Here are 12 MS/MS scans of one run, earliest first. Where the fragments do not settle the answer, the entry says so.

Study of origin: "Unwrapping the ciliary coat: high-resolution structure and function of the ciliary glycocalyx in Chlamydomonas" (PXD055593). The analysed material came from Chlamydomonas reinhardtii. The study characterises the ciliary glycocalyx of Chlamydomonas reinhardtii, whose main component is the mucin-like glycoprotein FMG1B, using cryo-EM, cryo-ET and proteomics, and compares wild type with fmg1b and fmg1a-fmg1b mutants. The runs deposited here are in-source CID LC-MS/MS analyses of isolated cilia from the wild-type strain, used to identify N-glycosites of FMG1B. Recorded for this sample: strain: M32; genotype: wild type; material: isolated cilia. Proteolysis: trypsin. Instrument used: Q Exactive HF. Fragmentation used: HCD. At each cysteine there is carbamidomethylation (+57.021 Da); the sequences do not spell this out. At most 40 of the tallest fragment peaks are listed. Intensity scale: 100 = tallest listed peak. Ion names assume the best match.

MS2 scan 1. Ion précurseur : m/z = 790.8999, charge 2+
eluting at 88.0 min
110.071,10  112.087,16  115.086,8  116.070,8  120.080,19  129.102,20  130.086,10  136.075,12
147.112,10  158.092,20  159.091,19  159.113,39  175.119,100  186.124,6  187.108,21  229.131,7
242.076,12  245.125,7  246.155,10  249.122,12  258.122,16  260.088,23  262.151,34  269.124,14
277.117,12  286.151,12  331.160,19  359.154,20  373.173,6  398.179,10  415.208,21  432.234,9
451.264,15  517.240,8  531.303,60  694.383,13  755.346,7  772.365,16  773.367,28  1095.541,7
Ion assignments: 175.119 -> y(1), 451.264 -> y(3), 694.383 -> y(5), 1095.541 -> y(9), 187.108 -> b(2), 373.173 -> b(4), 158.092 -> y(1)-NH3, 755.346 -> b(8)-NH3, 159.113 -> a(2), 359.154 -> internal-N[+0.9840]KD, 112.087 -> immonium R-NH3, 136.075 -> immonium Y
Putative IDs:
  SVADLANTN[+0.9840]KDYLR (60%)
  SVADLAN[+0.9840]TNKDYLR (25%)
The fragments leave the site open.
Measured neutral mass: 1579.785 Da

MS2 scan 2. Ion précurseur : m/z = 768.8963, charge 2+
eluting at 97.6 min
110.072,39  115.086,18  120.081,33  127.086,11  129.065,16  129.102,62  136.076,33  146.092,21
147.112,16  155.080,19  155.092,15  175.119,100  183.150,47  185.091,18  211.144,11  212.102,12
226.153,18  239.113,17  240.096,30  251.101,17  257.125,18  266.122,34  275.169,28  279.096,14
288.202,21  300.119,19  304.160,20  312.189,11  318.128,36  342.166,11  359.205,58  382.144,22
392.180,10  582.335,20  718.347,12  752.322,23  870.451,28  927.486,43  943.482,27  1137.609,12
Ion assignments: 175.119 -> y(1), 359.205 -> y(3), 718.347 -> y(6), 943.482 -> y(8), 318.128 -> b(3), 185.091 -> b(2)-H2O, 300.119 -> b(3)-H2O, 392.180 -> internal-DYI, 120.081 -> immonium F, 136.076 -> immonium Y
Putative IDs:
  TTDYIPKPFDPSR (55%)
Measured neutral mass: 1535.778 Da

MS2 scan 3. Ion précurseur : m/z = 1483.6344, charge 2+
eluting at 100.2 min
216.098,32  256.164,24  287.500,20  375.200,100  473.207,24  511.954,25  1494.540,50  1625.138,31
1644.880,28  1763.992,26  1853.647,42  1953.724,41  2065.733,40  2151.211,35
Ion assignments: 375.200 -> y(3), 1494.540 -> y(12), 1853.647 -> y(15), 256.164 -> b(3), 473.207 -> y(4)-NH3, 216.098 -> internal-SQ
Putative IDs:
  ALASQNTTLLVDEDEDEDEEEEDAER via the M+1 peak (40%)
  ALASQN[+0.9840]TTLLVDEDEDEDEEEEDAER (15%)
Either deamidation, or the instrument picked a heavier isotope.
Measured neutral mass: 2965.254 Da (M+1 peak)

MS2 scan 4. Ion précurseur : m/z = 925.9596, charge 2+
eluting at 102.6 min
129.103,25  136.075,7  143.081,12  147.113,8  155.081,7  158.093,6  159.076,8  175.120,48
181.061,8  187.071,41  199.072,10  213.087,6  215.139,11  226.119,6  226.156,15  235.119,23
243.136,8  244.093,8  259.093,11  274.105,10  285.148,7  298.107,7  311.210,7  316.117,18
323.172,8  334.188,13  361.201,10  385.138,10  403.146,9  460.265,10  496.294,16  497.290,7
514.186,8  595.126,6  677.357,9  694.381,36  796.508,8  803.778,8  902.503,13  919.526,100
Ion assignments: 175.120 -> y(1), 361.201 -> y(2), 460.265 -> y(3), 694.381 -> y(5), 919.526 -> y(7), 274.105 -> b(3), 403.146 -> b(4), 158.093 -> y(1)-NH3, 677.357 -> y(5)-NH3, 902.503 -> y(7)-NH3, 199.072 -> b(2)-H2O, 385.138 -> b(4)-H2O, 514.186 -> b(5)-H2O, 159.076 -> internal-GE-CO, 187.071 -> internal-GE, 213.087 -> internal-DP, 215.139 -> internal-IT, 226.156 -> internal-PK, 235.119 -> internal-PH, 243.136 -> internal-EI, 259.093 -> internal-EE, 298.107 -> internal-GEE-H2O, 316.117 -> internal-GEE, 334.188 -> internal-PHV
Putative IDs:
  ESGEEITADPKPHVWR (90%)
Calculated monoisotopic mass: 1849.8959 Da
Protein: Flagellar radial spoke protein 1 (RSP1, Q27YU0)
Species: Chlamydomonas reinhardtii
Measured neutral mass: 1849.905 Da
Peptide ends: one end was not made by the enzyme

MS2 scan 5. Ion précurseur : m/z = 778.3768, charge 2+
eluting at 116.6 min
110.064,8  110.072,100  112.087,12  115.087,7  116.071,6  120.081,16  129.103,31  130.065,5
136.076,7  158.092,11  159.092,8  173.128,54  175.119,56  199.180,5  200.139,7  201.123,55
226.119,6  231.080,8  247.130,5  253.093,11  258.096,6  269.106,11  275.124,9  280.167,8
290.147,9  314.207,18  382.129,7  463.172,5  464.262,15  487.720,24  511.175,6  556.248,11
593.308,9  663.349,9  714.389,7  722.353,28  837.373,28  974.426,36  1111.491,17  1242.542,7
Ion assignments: 175.119 -> y(1), 464.262 -> y(4), 593.308 -> y(5), 722.353 -> y(6), 837.373 -> y(7), 974.426 -> y(8), 487.720 -> y(8) 2+, 1111.491 -> y(9), 556.248 -> y(9) 2+, 1242.542 -> y(10), 201.123 -> b(2), 314.207 -> b(3), 158.092 -> y(1)-NH3, 173.128 -> a(2), 247.130 -> internal-HH-CO, 253.093 -> internal-HD, 269.106 -> internal-MH, 275.124 -> internal-HH, 290.147 -> internal-FAA, 511.175 -> internal-HDEE, 110.072 -> immonium H, 112.087 -> immonium R-NH3, 120.081 -> immonium F
Putative IDs:
  SILMHHDEEFAAR (99%)
Calculated monoisotopic mass: 1554.7249 Da
Protein: Fungal lipase-type domain-containing protein (CHLRE_09g390615v5, A0A2K3DE56)
Species: Chlamydomonas reinhardtii
Measured neutral mass: 1554.739 Da
Peptide ends: one end was not made by the enzyme

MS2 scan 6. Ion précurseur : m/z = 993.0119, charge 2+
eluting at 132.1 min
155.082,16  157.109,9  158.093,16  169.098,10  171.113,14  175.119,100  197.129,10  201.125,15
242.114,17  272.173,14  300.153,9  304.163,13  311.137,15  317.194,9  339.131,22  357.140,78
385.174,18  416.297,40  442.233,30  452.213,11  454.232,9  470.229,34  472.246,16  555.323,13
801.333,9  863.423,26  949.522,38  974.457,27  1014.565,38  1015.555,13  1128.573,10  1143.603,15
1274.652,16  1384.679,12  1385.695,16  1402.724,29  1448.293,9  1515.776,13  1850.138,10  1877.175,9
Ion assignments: 175.119 -> y(1), 416.297 -> y(3), 1014.565 -> y(9), 1143.603 -> y(10), 1274.652 -> y(11), 1402.724 -> y(12), 1515.776 -> y(13), 155.082 -> b(2), 242.114 -> b(3), 357.140 -> b(4), 470.229 -> b(5), 157.109 -> y(1)-H2O, 158.093 -> y(1)-NH3, 1384.679 -> y(12)-H2O, 1385.695 -> y(12)-NH3, 339.131 -> b(4)-H2O, 452.213 -> b(5)-H2O, 442.233 -> a(5), 171.113 -> internal-AV, 385.174 -> internal-PSEA
Putative IDs:
  PGSDLIQMEPSEAVDKLR (99%)
Calculated monoisotopic mass: 1983.9935 Da
Measured neutral mass: 1984.009 Da
Peptide ends: one end was not made by the enzyme

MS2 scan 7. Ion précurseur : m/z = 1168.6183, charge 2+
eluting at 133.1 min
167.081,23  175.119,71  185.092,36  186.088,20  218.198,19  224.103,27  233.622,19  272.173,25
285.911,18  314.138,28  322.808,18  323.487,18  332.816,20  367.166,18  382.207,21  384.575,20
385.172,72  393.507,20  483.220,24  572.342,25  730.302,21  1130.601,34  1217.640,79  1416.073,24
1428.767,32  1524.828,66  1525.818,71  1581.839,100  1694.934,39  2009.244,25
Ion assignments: 175.119 -> y(1), 1130.601 -> y(11), 1217.640 -> y(12), 1524.828 -> y(15), 1581.839 -> y(16), 1694.934 -> y(17), 186.088 -> b(3), 314.138 -> internal-PSE, 385.172 -> internal-APSE
Putative IDs:
  GGAAPSEALGPPISGPPASALQAYR via the M+1 peak (90%)
Calculated monoisotopic mass: 2334.1968 Da
Protein: Uncharacterized protein (CHLRE_03g156700v5, A0A2K3DW27)
Species: Chlamydomonas reinhardtii
Measured neutral mass: 2335.222 Da (M+1 peak)

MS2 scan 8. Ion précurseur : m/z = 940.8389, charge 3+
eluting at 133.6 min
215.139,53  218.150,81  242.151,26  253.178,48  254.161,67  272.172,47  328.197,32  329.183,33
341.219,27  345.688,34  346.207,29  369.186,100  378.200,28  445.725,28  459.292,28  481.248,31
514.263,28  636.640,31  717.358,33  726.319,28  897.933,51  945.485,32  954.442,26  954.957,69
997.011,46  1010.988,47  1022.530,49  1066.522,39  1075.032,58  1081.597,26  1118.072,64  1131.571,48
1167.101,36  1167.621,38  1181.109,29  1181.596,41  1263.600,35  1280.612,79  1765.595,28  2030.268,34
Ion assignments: 218.150 -> y(2), 346.207 -> y(3), 459.292 -> y(4), 254.161 -> b(2), 369.186 -> b(3), 345.688 -> b(6) 2+, 445.725 -> b(8) 2+, 481.248 -> b(9) 2+, 1280.612 -> b(12), 954.442 -> b(17) 2+, 1010.988 -> b(18) 2+, 1075.032 -> b(19) 2+, 1131.571 -> b(20) 2+, 1181.109 -> b(21) 2+, 328.197 -> y(3)-H2O, 329.183 -> y(3)-NH3, 1263.600 -> b(12)-NH3, 1066.522 -> b(19)-NH3 2+, 242.151 -> internal-LQ, 341.219 -> internal-QLV, 514.263 -> internal-DLRE
Putative IDs:
  RPDIHAAEAFGDLREDNLQLVIQAK via the M+1 peak (99%)
Calculated monoisotopic mass: 2818.4726 Da
Protein: Flagellar associated protein (CHLRE_12g536600v5, A0A2K3D574)
Species: Chlamydomonas reinhardtii
Measured neutral mass: 2819.495 Da (M+1 peak)

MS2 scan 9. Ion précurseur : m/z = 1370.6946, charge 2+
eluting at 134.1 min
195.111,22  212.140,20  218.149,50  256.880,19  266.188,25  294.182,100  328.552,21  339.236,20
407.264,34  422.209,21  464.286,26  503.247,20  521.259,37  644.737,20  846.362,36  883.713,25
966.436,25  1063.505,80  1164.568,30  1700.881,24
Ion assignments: 218.149 -> y(2), 521.259 -> y(5), 966.436 -> y(10), 1063.505 -> y(11), 1164.568 -> y(12), 464.286 -> b(5), 503.247 -> y(5)-H2O, 195.111 -> internal-PP, 294.182 -> internal-VPP, 407.264 -> internal-PPVL
Putative IDs:
  IGVPPVLGAGEGGEGLGDTPGPGAYSTDAK via the M+1 peak (60%)
Measured neutral mass: 2739.375 Da (M+1 peak)

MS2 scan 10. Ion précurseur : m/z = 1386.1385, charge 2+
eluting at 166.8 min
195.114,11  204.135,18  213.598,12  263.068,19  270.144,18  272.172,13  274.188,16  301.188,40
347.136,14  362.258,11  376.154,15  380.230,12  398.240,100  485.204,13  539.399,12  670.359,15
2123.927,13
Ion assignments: 204.135 -> y(2), 301.188 -> y(3), 398.240 -> y(4), 670.359 -> y(7), 376.154 -> b(3), 380.230 -> y(4)-H2O, 195.114 -> internal-PP, 263.068 -> internal-DM[+15.9949], 347.136 -> internal-M[+15.9949]AQ
Putative IDs:
  LDM[+15.9949]AQDWATTNTLDFFDVSANPPGK via the M+1 peak (35%)
  LDM[+15.9949]AQDWATTN[+0.9840]TLDFFDVSANPPGK (20%)
  LDM[+15.9949]AQ[+0.9840]DWATTNTLDFFDVSANPPGK (5%)
Either deamidation, or the instrument picked a heavier isotope.
Measured neutral mass: 2770.262 Da (M+1 peak)

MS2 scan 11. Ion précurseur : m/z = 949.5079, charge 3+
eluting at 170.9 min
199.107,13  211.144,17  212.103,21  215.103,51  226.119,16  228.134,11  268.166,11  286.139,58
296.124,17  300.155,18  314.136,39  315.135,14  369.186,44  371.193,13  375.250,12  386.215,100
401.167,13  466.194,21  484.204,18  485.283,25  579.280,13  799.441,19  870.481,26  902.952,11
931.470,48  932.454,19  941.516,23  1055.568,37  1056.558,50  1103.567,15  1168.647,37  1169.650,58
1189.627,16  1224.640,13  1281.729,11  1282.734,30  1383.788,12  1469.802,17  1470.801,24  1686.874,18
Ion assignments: 386.215 -> y(3), 485.283 -> y(4), 799.441 -> y(7), 870.481 -> y(8), 941.516 -> y(9), 1055.568 -> y(10), 1168.647 -> y(11), 1281.729 -> y(12), 1469.802 -> y(14), 1224.640 -> y(24) 2+, 215.103 -> b(2), 286.139 -> b(3), 369.186 -> y(3)-NH3, 199.107 -> internal-PT, 211.144 -> internal-IP, 212.103 -> internal-PN, 228.134 -> internal-LN, 300.155 -> internal-DAI, 371.193 -> internal-DAIA, 1470.801 -> y(14) iso1
Putative IDs:
  VDAIATATSVIPTDSTILNAASQVVPNR with a sodium ion in place of a proton (+21.982 Da) (unlocalised) (40%)
Measured neutral mass: 2845.502 Da

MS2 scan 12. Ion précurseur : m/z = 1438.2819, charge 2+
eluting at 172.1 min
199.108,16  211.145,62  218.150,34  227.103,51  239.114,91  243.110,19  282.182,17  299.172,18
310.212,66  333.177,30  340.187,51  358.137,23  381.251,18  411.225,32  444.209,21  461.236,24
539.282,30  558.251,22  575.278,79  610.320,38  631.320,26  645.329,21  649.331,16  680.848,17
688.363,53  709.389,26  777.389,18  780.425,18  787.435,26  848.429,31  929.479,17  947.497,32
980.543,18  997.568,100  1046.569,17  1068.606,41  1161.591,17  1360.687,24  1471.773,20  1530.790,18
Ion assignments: 218.150 -> y(2), 333.177 -> y(3), 461.236 -> y(4), 575.278 -> y(5), 688.363 -> y(6), 787.435 -> y(7), 997.568 -> y(9), 1068.606 -> y(10), 239.114 -> b(2), 649.331 -> b(6), 777.389 -> b(7), 848.429 -> b(8), 947.497 -> b(9), 1046.569 -> b(10), 1161.591 -> b(11), 1360.687 -> b(14), 680.848 -> b(14) 2+, 1530.790 -> b(16), 444.209 -> y(4)-NH3, 558.251 -> y(5)-NH3, 980.543 -> y(9)-NH3, 631.320 -> b(6)-H2O, 929.479 -> b(9)-H2O, 199.108 -> internal-TP, 211.145 -> internal-PL, 227.103 -> internal-PE, 243.110 -> internal-NQ, 282.182 -> internal-LAP, 299.172 -> internal-QAV, 310.212 -> internal-PLV, 340.187 -> internal-PEL, 358.137 -> internal-NQD, 381.251 -> internal-APLV, 411.225 -> internal-PELA, 539.282 -> internal-PELAQ, 610.320 -> internal-PELAQA
Putative IDs:
  HTPELAQAVVDAGAVAYLAPLVINQDAK via the M+1 peak (99%)
Calculated monoisotopic mass: 2873.5287 Da
Measured neutral mass: 2874.549 Da (M+1 peak)